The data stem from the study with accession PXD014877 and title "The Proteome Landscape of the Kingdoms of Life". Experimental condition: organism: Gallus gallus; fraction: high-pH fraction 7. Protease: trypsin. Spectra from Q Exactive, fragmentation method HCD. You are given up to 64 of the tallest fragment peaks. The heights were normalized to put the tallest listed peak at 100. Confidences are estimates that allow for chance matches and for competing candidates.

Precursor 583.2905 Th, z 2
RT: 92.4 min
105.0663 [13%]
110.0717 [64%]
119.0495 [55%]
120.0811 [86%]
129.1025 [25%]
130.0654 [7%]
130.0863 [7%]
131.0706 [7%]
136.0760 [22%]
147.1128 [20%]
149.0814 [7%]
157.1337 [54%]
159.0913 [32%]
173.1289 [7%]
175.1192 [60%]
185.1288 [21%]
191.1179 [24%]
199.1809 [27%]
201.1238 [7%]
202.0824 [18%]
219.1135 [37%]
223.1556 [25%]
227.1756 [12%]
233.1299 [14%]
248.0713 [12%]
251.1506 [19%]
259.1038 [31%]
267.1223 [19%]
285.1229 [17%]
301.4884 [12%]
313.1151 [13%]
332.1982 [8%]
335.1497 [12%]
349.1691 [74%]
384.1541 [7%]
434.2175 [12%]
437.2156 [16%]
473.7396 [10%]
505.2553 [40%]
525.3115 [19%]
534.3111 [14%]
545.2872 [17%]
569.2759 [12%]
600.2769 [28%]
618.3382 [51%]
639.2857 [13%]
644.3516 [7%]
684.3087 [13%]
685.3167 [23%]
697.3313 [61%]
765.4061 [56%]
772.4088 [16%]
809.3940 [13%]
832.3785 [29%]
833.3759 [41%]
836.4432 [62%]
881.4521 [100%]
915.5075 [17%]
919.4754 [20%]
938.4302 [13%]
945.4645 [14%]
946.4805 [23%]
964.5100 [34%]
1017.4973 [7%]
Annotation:
- 120.0811: imm. F
- 175.1192: y1
- 202.0824: b2
- 259.1038: b3
- 313.1151: b4-NH3
- 332.1982: AFL internal
- 335.1497: y2
- 384.1541: b5-NH3
- 434.2175: y3
- 505.2553: y4
- 618.3382: y5
- 765.4061: y6
- 836.4432: y7
- 964.5100: y9
Best match: SNGAAFLAVC[Carbamidomethyl]R
Assignment confidence: very high, 99%
PTMs: carbamidomethylation on C10; Elemental formula: C49H80N16O15S; Calculated monoisotopic mass: 1164.5710 Da; Error: -3.9 ppm; Bonds covered: 9 of 10; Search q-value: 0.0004; Taxon: Gallus gallus; Observed mass: 1164.566 Da; Order not fixed by the main ion series: S1-N2